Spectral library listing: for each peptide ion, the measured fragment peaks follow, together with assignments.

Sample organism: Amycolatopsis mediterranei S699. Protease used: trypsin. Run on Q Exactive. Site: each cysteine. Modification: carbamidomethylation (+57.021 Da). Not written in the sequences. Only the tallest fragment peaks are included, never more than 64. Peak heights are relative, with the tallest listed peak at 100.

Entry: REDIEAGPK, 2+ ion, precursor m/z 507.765
72.081 13
84.081 37 Imm-K-NH3
129.102 60 y1-H2O
130.086 12 y1-NH3
136.076 11
141.066 100
147.113 47 y1
154.086 21
197.127 18
208.622 52
244.165 32 y2
270.108 11
301.186 14 y3
372.223 39 y4
401.175 12 b3
454.722 53
499.254 13 parent-NH3 2+
499.748 12
526.251 12
546.256 13
643.302 48 b5
750.357 14
768.372 13
771.360 54 b7
Assignment confidence: 99%

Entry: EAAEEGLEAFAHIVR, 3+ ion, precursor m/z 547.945
120.081 100 Imm-F
143.118 55 internal GL-CO
155.081 26
171.113 23 internal GL
173.092 80 a2
173.128 25
175.119 52 y1
177.102 15
183.076 17 b2-H2O
201.087 74 b2
207.787 88
272.172 17
274.188 16 y2
387.271 16 y3
407.234 37 y7 2+
462.757 15 y8-H2O 2+
471.760 14 y8 2+
524.332 20 y4
544.316 16
556.810 14 y10 2+
595.366 58 y5
621.336 14 y11 2+
742.430 53 y6
813.467 84 y7
924.517 21 y8-H2O
942.512 59 y8
949.496 18
Assignment confidence: 99%

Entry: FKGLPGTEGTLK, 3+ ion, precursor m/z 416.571
102.055 11 Imm-E
110.071 3
119.049 7
120.081 58 Imm-F
129.102 100 y1-H2O
130.086 19 y1-NH3
136.075 3
143.118 27 internal GL-CO
144.080 2
147.112 31 y1
155.081 5 internal PG
159.077 2 internal GT
159.092 5
167.093 4
170.059 9
171.112 5 internal GL
175.119 9
178.052 5
197.128 5
201.123 3 y4-NH3 2+
203.102 5 internal TE-CO
208.785 3
209.645 4
210.025 2
214.117 2
231.096 2 internal TE
254.149 5
258.170 10
260.196 11 y2
270.108 2 internal GTE-H2O
271.212 2
276.169 13 b2
286.681 4
288.117 5 internal GTE
294.155 3
299.207 8 internal KGL
311.171 6
327.202 24
328.201 8
333.190 2 b3
339.164 2
361.242 3 y3
383.710 9
392.654 2
392.712 57 y8-H2O 2+
400.256 9 y4-H2O
401.718 6 y8 2+
418.266 33 y4
446.274 16 b4
507.220 2
525.228 3
529.298 12 y5-H2O
541.811 5 y11-H2O 2+
547.307 24 y5
572.349 2
600.346 8 b6
630.345 2 y6-H2O
638.308 2
648.353 10 y6
683.384 3 b7-H2O
687.363 18 y7-H2O
705.377 19 y7
766.404 2
784.418 20 y8-H2O
Assignment confidence: 99%